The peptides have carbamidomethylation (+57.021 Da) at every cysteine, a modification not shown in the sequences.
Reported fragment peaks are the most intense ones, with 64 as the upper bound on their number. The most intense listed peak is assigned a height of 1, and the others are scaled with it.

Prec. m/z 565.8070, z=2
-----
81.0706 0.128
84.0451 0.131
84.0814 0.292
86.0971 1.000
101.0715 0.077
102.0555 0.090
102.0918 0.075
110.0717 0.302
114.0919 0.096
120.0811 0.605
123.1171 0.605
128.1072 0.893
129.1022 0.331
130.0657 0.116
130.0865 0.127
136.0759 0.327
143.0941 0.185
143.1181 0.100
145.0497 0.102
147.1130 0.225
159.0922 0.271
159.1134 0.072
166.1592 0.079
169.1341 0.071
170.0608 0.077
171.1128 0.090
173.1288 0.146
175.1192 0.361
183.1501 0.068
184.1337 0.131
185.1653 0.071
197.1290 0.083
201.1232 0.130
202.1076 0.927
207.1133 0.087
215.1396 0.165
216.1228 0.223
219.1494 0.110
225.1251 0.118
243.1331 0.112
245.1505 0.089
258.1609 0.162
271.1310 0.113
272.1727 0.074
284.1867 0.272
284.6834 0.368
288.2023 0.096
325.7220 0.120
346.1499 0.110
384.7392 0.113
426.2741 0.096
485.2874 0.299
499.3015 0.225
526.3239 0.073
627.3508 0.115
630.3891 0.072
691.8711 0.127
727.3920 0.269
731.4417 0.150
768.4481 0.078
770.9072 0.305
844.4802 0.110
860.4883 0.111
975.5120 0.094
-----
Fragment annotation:
175.12: y1
288.20: y2
630.39: y5
731.44: y6
860.49: y7
975.51: y8
271.13: b2
128.11: a1
243.13: a2
84.05: immonium E-H2O
86.10: immonium L/I
101.07: immonium Q
102.06: immonium E
Best candidate: [Acetyl]-LDETQTLLR
Probability correct: 70%
Also possible: none found

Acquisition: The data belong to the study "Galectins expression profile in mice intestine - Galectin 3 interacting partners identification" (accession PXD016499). The material is from Mus musculus. Experimental condition: strain: C57BL/6; material: jejunum enterocytes. For digestion, trypsin was used. MS/MS fragmentation: HCD.